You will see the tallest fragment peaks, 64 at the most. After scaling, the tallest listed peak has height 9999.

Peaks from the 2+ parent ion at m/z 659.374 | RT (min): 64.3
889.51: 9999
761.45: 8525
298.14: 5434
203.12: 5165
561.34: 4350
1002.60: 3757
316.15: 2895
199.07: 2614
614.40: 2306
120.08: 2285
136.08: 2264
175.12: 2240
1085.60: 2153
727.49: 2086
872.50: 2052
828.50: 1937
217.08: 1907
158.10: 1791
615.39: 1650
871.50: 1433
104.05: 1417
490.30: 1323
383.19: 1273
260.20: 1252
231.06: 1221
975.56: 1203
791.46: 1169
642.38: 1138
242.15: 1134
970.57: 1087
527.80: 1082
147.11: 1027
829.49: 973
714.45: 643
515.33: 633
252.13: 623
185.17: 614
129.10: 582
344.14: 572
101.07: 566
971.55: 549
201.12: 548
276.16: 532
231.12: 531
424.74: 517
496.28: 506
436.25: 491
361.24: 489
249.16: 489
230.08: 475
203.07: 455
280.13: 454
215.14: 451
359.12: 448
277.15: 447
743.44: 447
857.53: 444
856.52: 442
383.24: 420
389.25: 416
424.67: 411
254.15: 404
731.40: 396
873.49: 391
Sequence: ESVIQTVATLTR
ID confidence: confident, 99%
Mods: none
Elemental formula: C56H100N16O20
Theoretical neutral mass: 1316.7300 Da
Species: Drosophila melanogaster
Neutral mass: 1316.733 Da
Fragment annotation: 101.07: imm. Q, 175.12: y1, 199.07: b2-H2O, 201.12: TV internal, 215.14: TL internal, 217.08: b2, 242.15: IQ internal, 276.16: y2, 298.14: b3-H2O, 316.15: b3, 389.25: y3, 436.25: y8-H2O^2, 490.30: y4, 561.34: y5, 743.44: y7-H2O, 761.45: y7, 871.50: y8-H2O, 889.51: y8, 1002.60: y9
Likely interfering peptide: DDLFNVNAGIIK/2 at m/z 659.85, with 147.11: y1, 231.06: b2, 260.20: y2, 344.14: b3, 714.45: y7, 828.50: y8, 975.56: y9

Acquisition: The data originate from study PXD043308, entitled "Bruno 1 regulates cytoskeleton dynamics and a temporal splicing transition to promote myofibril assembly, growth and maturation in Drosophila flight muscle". Source organism: Drosophila melanogaster. Experimental condition: material: flight muscle. Enzymatic digestion was performed using trypsin. Acquired on Q Exactive HF with HCD.